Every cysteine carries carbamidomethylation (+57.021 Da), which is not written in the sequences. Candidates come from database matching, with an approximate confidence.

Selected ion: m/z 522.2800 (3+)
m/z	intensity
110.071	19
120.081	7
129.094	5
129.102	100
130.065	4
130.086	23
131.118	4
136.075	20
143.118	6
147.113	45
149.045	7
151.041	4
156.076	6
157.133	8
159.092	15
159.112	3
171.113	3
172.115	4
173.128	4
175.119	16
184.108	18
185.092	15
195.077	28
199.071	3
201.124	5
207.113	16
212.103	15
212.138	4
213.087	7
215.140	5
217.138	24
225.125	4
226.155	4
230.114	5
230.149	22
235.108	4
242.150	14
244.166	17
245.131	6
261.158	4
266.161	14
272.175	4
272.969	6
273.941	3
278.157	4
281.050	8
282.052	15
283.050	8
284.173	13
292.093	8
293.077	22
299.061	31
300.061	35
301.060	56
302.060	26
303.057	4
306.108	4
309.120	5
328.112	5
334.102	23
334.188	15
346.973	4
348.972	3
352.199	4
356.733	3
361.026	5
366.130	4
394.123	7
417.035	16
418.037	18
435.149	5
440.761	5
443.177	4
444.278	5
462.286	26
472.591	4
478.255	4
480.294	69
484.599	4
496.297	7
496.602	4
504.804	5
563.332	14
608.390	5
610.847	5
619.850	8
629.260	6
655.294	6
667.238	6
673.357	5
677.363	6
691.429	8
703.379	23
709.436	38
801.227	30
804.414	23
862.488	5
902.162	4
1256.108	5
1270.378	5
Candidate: NPDTQ(deam)WITKPVHK
Confidence: favoured, 65%
Alternatives: NPDTQWITKPVHK with an M+1 precursor - outside chance, 25%
The 1 Da shift has two readings: isotope or deamidation.
Species: Homo sapiens
Measured neutral mass: 1563.818 Da
Matched peaks (first sequence):
* 110.071 = immonium H
* 129.102 = y_1-H2O+
* 130.086 = y_1-NH3+
* 147.113 = y_1+
* 159.092 = immonium W
* 184.108 = a_2+
* 195.077 = b_2-NH3+
* 212.103 = b_2+
* 266.161 = y_2-H2O+
* 284.173 = y_2+
* 309.120 = b_3-H2O+
* 334.188 = int. PVH
* 443.177 = int. PDTQ(deam)
* 462.286 = y_4-H2O+
* 480.294 = y_4+
* 504.804 = y_8++
* 608.390 = y_5+
* 610.847 = y_10-H2O++
* 619.850 = y_10++
* 629.260 = int. PDTQ(deam)W
* 677.363 = y_11++
* 691.429 = y_6-H2O+
* 709.436 = y_6+

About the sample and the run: Source species: Homo sapiens. Proteins were proteolysed with trypsin. Fragmentation mode: HCD.